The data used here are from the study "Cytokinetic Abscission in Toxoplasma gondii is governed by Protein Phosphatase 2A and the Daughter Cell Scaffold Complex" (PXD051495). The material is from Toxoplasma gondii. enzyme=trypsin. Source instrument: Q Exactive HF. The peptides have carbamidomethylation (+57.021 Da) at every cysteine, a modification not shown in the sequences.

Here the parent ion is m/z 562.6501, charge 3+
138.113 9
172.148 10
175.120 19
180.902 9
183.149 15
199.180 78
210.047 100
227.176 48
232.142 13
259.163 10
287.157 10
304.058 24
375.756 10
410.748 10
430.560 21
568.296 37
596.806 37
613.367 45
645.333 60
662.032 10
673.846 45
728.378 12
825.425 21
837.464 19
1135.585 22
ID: LLLGPGPSNSHPEVLR (99%)
Mods: none; Molecular formula: C75H124N22O22; Theoretical neutral mass: 1684.9261 Da; Share of listed intensity explained: 59%; Species: Toxoplasma gondii; Neutral mass: 1684.928 Da; Order not fixed by the main ion series: P7-N9, S10-H11, P12-L15
Explained peaks:
m/z 175.12: y1
m/z 613.37: y5
m/z 837.46: y7
m/z 1135.59: y10
m/z 568.30: y10^2
m/z 596.81: y11^2
m/z 645.33: y12^2
m/z 673.85: y13^2
m/z 227.18: b2
m/z 199.18: a2